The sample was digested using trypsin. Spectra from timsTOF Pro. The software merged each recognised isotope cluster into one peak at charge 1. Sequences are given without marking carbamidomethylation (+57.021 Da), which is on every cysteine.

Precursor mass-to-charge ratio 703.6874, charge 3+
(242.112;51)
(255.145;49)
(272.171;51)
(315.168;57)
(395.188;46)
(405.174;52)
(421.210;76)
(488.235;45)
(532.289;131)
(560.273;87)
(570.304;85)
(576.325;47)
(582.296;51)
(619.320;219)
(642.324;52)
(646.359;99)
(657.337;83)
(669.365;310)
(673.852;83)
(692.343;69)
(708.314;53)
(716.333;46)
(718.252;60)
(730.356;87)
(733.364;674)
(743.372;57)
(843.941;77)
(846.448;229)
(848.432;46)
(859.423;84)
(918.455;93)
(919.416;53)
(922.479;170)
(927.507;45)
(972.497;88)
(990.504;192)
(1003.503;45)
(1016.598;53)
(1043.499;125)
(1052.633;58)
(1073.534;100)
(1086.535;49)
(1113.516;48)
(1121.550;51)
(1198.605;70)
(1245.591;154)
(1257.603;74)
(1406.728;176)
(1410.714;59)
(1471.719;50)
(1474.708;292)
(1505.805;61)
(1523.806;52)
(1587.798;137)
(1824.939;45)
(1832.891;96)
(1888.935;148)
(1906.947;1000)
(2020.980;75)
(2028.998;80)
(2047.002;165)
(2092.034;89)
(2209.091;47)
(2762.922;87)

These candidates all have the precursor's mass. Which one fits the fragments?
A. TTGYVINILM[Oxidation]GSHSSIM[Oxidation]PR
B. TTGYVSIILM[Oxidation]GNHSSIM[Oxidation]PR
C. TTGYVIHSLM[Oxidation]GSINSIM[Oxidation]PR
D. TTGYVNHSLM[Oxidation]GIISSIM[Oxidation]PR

The answer is C.

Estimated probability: 0.99
Ions assigned: [(242.11, "b3-H2O"), (255.15, "y2-NH3"), (272.17, "y2"), (315.17, "int. SIN"), (405.17, "b4-H2O"), (421.21, "b8-H2O 2+"), (532.29, "y4"), (560.27, "b10 2+"), (619.32, "y5"), (669.37, "y6-CH4SO"), (716.33, "y6-NH3"), (733.36, "y6"), (843.94, "y15 2+"), (846.45, "y7"), (859.42, "b8"), (990.50, "y9"), (1073.53, "y10-CH4SO"), (1245.59, "b12-H2O"), (1410.71, "y13-CH4SO"), (1474.71, "y13"), (1587.80, "y14"), (1832.89, "y16-NH3"), (1888.94, "y17-H2O"), (1906.95, "y17")]